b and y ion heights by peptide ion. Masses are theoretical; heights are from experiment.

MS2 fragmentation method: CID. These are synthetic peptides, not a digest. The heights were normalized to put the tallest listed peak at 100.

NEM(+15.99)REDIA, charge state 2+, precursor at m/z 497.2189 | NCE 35
452.695: 100 (b7^2)
791.299: 27 (b6)
396.153: 23 (b6^2)
440.197: 20 (y7^2)
750.345: 10 (y6)
244.093: 7 (b2)
203.139: 4 (y2)
603.310: 4 (y5)
391.128: 3 (b3)
676.272: 3 (b5)
904.383: 3 (b7)
447.209: 2 (y4)
879.388: 2 (y7)
375.676: 1 (y6^2)

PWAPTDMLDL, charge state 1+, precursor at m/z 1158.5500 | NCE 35
804.381: 100 (y7)
1027.455: 67 (b9)
875.418: 49 (y8)
912.428: 29 (b8)
668.304: 26 (b6)
799.344: 16 (b7)
355.176: 5 (b3)
553.277: 5 (b5)
1061.497: 3 (y9)
360.213: 1 (y3)

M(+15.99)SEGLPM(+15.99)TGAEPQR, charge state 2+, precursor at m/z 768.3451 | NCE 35
1002.467: 100 (y9)
400.230: 28 (y3)
1136.460: 24 (b11)
534.223: 18 (b5)
529.273: 11 (y4)
1172.573: 9 (y11)
1007.417: 8 (b10)
657.331: 6 (y6)
758.379: 6 (y7)
364.117: 4 (b3)
501.737: 4 (y9^2)
421.139: 3 (b4)
651.311: 3 (y12^2)
879.359: 3 (b8)
1115.551: 3 (y10)
235.075: 2 (b2)
600.310: 2 (y5)
1301.615: 2 (y12)
1361.571: 2 (b13)
905.415: 1 (y8)
936.380: 1 (b9)

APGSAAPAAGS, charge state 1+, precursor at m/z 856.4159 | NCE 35
751.373: 100 (b10)
694.352: 40 (b9)
455.225: 20 (b6)
402.198: 18 (y5)
384.188: 17 (b5)
785.379: 15 (y10)
688.326: 13 (y9)
313.151: 8 (b4)
473.235: 7 (y6)
552.278: 7 (b7)
623.315: 2 (b8)

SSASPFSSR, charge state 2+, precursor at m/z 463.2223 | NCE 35
593.304: 100 (y5)
751.373: 42 (y7)
680.336: 39 (y6)
333.140: 34 (b4)
175.071: 20 (b2)
297.156: 16 (y5^2)
376.190: 11 (y7^2)
340.672: 8 (y6^2)
246.108: 6 (b3)
349.183: 6 (y3)
262.151: 5 (y2)
419.706: 5 (y8^2)
430.193: 5 (b5)
496.251: 4 (y4)
577.262: 3 (b6)
664.294: 1 (b7)